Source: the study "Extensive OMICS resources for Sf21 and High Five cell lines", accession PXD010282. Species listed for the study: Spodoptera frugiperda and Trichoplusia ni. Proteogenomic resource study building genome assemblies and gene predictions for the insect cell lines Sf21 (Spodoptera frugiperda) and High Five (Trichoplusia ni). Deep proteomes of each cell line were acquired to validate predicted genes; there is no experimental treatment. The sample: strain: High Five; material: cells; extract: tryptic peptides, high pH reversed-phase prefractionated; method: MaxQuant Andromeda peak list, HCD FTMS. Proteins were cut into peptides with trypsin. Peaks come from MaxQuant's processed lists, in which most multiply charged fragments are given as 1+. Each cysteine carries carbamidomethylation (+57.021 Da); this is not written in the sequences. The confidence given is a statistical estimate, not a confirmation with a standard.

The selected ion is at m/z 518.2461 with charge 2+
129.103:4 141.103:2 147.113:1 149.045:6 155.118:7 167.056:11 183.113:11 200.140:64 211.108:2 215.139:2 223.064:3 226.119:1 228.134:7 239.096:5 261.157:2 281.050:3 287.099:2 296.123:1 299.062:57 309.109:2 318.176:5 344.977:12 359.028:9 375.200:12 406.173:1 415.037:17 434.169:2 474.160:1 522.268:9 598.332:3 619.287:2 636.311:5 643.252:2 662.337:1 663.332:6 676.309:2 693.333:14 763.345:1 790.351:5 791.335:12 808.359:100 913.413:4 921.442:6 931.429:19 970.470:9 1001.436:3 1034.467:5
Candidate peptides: {"NLN[Deamidated]GNFGGNK": "confident, 99%"}
Molecular formula: C43H66N14O16; Monoisotopic mass: 1034.4781 Da; Precursor error: -0.5 ppm; Cleavages seen: 9 of 9; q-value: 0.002
Peak assignments:
* 129.103 = y1-H2O
* 147.113 = y1
* 200.140 = a2
* 211.108 = b2-NH3
* 228.134 = b2
* 261.157 = y2
* 287.099 = int. N[Deamidated]GN
* 318.176 = y3
* 375.200 = y4
* 434.169 = int. N[Deamidated]GNF
* 522.268 = y5
* 619.287 = y6-NH3
* 636.311 = y6
* 676.309 = y7-NH3
* 693.333 = y7
* 791.335 = y8-NH3
* 808.359 = y8
* 921.442 = y9